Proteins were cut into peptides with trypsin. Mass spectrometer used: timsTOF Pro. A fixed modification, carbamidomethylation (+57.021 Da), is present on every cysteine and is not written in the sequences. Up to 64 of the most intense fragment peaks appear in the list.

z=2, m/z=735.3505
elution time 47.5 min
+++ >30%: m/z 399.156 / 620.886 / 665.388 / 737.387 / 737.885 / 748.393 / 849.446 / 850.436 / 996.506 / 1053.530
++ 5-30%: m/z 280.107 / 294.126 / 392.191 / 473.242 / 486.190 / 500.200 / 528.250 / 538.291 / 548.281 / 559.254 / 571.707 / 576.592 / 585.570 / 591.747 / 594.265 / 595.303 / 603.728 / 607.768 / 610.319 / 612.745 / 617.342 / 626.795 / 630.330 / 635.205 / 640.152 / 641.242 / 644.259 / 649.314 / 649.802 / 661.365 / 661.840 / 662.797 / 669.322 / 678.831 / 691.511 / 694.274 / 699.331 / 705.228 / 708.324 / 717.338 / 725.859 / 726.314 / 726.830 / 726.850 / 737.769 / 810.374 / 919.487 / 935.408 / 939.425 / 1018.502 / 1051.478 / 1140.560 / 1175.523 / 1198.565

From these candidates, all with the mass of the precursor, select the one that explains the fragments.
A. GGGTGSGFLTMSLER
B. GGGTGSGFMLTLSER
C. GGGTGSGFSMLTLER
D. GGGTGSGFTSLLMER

Option D. b and y ions matched: 4 for A, 4 for B, 4 for C and 7 for D.

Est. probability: 99%
Explained peaks: y7 849.446, y9 1053.530, y6 748.393, y8 996.506, b6-H2O 399.156, y4 548.281, y5 661.365, y10 1140.560, prec-NH3++ 726.830, y13-H2O++ 669.322